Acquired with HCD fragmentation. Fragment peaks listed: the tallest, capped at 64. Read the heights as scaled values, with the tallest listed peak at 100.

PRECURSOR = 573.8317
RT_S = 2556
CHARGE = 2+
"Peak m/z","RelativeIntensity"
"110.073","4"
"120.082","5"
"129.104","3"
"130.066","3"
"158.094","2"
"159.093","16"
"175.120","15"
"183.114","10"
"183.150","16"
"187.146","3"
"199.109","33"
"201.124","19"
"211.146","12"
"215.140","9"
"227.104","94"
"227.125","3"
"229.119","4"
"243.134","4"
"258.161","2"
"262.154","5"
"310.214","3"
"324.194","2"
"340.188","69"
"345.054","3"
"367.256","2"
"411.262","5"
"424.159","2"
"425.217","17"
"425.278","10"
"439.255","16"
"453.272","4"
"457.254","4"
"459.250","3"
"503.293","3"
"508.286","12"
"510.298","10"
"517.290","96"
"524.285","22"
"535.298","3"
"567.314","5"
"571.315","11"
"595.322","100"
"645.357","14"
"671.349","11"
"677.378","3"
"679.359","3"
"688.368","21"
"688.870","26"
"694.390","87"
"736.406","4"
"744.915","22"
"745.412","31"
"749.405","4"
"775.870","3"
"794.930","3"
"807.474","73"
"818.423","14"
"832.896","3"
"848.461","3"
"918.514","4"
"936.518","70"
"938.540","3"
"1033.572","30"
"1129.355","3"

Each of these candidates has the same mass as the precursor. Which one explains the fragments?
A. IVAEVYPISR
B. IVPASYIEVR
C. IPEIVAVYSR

It's C: IPEIVAVYSR.

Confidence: firm
Labelled peaks: 175.120 -> y1, 262.154 -> y2, 425.217 -> y3, 524.285 -> y4, 595.322 -> y5, 694.390 -> y6, 807.474 -> y7, 936.518 -> y8, 1033.572 -> y9, 517.290 -> y9++, 211.146 -> b2, 340.188 -> b3, 453.272 -> b4, 158.094 -> y1-NH3, 918.514 -> y8-H2O, 508.286 -> y9-H2O++, 183.150 -> a2, 425.278 -> a4, 199.109 -> int. PE-CO, 215.140 -> int. EI-CO, 227.104 -> int. PE, 243.134 -> int. EI, 439.255 -> int. PEIV, 510.298 -> int. PEIVA